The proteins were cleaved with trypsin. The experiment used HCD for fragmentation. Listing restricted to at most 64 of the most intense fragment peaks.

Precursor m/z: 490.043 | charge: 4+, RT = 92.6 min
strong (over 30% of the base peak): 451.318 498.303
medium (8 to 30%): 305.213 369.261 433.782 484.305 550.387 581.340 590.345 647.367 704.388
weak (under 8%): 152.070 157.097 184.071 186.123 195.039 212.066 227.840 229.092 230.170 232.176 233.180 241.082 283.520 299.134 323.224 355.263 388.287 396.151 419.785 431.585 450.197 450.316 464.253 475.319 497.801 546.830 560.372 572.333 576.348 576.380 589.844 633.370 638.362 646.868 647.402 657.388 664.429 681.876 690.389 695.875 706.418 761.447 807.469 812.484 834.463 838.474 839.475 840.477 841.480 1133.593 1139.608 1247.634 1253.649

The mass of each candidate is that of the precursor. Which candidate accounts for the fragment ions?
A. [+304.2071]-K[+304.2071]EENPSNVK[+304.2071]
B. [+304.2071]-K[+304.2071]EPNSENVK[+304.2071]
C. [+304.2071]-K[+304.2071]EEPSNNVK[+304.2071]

C
Matching the b and y ions to the spectrum gives 8 for A, 7 for B and 10 for C.

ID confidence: 99%
Annotated peaks: y1 at 451.32, y2 at 550.39, y3 at 664.43, b1++ at 369.26, b2++ at 433.78, b3++ at 498.30, b4++ at 546.83, b5++ at 590.35, b6++ at 647.37, b7++ at 704.39, y3-NH3 at 647.40, y4-NH3 at 761.45, b5-H2O++ at 581.34, b6-H2O++ at 638.36, b7-NH3++ at 695.88, int. NN at 229.09, int. PSN at 299.13, cleaved tag at 305.21